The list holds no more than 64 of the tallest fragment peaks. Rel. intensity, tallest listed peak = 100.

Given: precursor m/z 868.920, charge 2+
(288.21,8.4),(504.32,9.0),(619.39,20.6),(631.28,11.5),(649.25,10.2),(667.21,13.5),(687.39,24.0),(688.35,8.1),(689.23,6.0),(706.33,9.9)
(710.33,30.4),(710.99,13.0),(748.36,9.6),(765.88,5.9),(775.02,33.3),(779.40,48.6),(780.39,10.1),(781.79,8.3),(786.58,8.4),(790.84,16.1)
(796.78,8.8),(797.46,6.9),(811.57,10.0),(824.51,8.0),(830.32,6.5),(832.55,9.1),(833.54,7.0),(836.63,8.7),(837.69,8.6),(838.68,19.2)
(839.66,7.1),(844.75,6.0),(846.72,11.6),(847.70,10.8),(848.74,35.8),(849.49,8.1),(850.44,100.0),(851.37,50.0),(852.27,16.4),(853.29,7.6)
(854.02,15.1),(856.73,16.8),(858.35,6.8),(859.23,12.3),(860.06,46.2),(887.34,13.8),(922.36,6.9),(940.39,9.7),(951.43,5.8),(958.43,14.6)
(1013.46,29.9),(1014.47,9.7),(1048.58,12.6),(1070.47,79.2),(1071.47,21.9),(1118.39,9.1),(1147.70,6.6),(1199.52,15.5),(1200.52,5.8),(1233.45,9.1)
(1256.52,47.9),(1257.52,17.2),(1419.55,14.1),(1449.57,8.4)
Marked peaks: {"687.39": "y5", "786.58": "y6 +V", "1048.58": "y8 +YV", "811.57": "y13++", "951.43": "b8", "824.51": "a7", "860.06": "precursor-H2O++", "688.35": "y5 iso1"}
Top candidate: DC[Carbamidomethyl]NAEVYVVPWEKK 60%
Neutral mass: 1735.825 Da

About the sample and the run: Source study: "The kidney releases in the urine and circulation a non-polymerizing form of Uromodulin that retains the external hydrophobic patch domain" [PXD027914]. The sample comes from Homo sapiens. Recorded for this sample: method: Orbitrap Fusion Lumos, trypsin digest, CID. Proteolytic enzyme: trypsin. Fragmentation method: CID. Fragment tolerance: 0.5 m/z.